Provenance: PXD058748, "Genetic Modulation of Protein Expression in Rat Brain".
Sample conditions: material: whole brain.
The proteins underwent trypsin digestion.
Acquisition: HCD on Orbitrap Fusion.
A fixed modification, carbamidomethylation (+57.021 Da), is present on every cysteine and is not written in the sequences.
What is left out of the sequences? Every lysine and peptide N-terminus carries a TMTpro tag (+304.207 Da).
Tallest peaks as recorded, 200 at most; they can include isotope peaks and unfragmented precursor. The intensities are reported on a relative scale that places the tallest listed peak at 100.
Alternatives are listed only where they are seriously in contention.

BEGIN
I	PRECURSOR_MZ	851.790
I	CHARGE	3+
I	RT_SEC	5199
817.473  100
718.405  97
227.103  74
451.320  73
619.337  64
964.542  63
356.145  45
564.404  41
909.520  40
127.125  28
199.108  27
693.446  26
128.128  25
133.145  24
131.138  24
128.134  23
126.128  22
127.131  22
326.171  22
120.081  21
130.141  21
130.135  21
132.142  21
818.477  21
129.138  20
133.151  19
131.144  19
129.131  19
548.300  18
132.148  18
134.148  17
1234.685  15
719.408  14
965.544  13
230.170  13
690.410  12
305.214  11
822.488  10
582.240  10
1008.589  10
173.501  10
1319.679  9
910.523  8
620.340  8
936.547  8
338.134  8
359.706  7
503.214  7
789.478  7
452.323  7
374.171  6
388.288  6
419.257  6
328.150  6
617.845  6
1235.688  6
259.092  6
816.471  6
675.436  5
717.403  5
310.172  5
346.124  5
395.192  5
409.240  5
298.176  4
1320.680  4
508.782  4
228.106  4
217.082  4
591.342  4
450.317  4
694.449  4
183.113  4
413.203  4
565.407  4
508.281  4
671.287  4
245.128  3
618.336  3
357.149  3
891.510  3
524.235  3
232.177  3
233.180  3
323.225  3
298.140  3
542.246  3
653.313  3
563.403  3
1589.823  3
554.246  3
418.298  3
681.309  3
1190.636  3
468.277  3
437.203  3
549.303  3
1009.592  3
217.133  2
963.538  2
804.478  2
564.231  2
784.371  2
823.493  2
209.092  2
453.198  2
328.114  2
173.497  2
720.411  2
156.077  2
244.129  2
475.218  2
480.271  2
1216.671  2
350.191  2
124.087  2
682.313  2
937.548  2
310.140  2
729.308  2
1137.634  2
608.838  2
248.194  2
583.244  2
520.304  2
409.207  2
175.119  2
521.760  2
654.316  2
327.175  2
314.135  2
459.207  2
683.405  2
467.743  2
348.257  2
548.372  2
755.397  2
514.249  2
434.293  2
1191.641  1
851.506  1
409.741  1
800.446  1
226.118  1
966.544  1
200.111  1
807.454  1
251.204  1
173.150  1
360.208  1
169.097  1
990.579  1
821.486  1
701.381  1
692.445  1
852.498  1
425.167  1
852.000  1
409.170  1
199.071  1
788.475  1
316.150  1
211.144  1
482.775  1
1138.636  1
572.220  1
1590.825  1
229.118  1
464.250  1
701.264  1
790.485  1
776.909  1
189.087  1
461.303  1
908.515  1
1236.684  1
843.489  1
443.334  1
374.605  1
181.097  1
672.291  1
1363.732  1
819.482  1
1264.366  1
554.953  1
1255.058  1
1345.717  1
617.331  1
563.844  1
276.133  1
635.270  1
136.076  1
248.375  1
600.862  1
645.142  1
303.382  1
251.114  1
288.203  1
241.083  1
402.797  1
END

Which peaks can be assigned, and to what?
y1 +K at 451.320, y2 +L at 564.404, y3 +E at 693.446, y4 +E at 822.488, y5 +S at 909.520, y6 +V at 1008.589, y7 +E at 1137.634, y8 +P at 1234.685, y8++ at 617.845, y9 +E at 1363.732, y11 +PE at 1589.823, b1 +N at 419.257, b2 +E at 548.300, b3 +A at 619.337, b4 +V at 718.405, b5 +V at 817.473, b6 +F at 964.542, b8 +PE at 1190.636, b9 +E at 1319.679, y1-NH3 at 434.293, y3-H2O at 675.436, y4-H2O at 804.478, y5-H2O at 891.510, y6-H2O at 990.579, y8-H2O at 1216.671, y8-H2O++ at 608.838, y9-H2O at 1345.717, b4-NH3 at 701.381, b5-NH3 at 800.446, a2 at 520.304, a3 at 591.342, a4 at 690.410, a5 at 789.478, a6 at 936.547, internal-SE-CO at 189.087, internal-SE-H2O at 199.071, internal-PE-CO at 199.108, internal-PE-H2O at 209.092, internal-SE at 217.082, internal-FP-CO at 217.133, internal-PE at 227.103, internal-EV at 229.118, internal-EE-H2O at 241.083, internal-FP at 245.128, internal-EE at 259.092, internal-EVS-H2O at 298.140, internal-EVS at 316.150, internal-PEV at 326.171, internal-SEE-H2O at 328.114, internal-PEE-H2O at 338.134, internal-SEE at 346.124, internal-PEE at 356.145, internal-FPE at 374.171, internal-PEVS at 413.203, internal-PEEP at 453.198, internal-SEEL at 459.207, internal-FPEE at 503.214, internal-PEVSE at 542.246, internal-PEEPE at 582.240, internal-PEVSEE at 671.287, internal-PEEPEV at 681.309, immonium F at 120.081, tag ion at 305.214, reporter ion at 126.128, reporter ion at 127.125, reporter ion at 127.131, reporter ion at 128.128, reporter ion at 128.134, reporter ion at 129.131, reporter ion at 129.138, reporter ion at 130.135, reporter ion at 130.141, reporter ion at 131.138, reporter ion at 131.144, reporter ion at 132.142, reporter ion at 132.148, reporter ion at 133.145, reporter ion at 133.151, reporter ion at 134.148, internal-PE-CO isotope at 200.111, internal-PE isotope at 228.106, internal-PEV isotope at 327.175, internal-PEE isotope at 357.149, y1 isotope at 452.323, b2 isotope at 549.303, y2 isotope at 565.407, internal-PEEPE isotope at 583.244, b3 isotope at 620.340, internal-PEVSEE isotope at 672.291, internal-PEEPEV isotope at 682.313, y3 isotope at 694.449, b4 isotope at 719.408, b4 2nd isotope at 720.411, a5 isotope at 790.485, b5 isotope at 818.477, b5 2nd isotope at 819.482, y4 isotope at 823.493, y5 isotope at 910.523, a6 isotope at 937.548, b6 isotope at 965.544, b6 2nd isotope at 966.544, y6 isotope at 1009.592, y7 isotope at 1138.636, b8 isotope at 1191.641, y8 isotope at 1235.688, y8 2nd isotope at 1236.684, b9 isotope at 1320.680, y11 isotope at 1590.825

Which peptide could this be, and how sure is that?
- NEAVVFPEEPEVSEELK	0.99